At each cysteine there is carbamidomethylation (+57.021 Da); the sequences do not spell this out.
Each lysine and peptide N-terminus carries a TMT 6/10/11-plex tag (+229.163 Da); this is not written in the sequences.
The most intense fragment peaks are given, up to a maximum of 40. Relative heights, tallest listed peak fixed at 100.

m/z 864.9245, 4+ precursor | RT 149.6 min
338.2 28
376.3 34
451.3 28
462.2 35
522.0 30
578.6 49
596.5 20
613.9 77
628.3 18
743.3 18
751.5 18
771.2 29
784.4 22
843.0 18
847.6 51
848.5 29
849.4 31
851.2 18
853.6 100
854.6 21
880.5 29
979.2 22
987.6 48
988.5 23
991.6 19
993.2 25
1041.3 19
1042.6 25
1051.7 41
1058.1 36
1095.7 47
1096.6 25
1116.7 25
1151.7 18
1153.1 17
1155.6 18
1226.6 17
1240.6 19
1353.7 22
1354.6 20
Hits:
* IQEALEELAEQGDDEFTDVCNSGLLLYR | good, 90%
PTMs: only the fixed ones
Monoisotopic mass: 3455.6605 Da
Matched intensity: 38%
Bond coverage: 10 of 27
Source protein: DNA excision repair protein ERCC-6-like (ERCC6L, Q2NKX8)
Position in protein: 63-90
Organism: Homo sapiens
Precursor neutral mass: 3455.669 Da
Annotated peaks:
338.2	y2
451.3	y3
522.0	b7^2
613.9	b9^2
771.2	b12^2
784.4	b5
987.6	y17^2
1042.6	b7
1051.7	y18^2
1095.7	y9
1096.6	y9 isotope
1151.7	y20^2
1155.6	b8
1226.6	b9

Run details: Derived from Homo sapiens. Digestion of the proteins employed trypsin. Fragmentation: CID; instrument: Orbitrap Fusion. The fragment scans are low resolution (about ±0.5 m/z).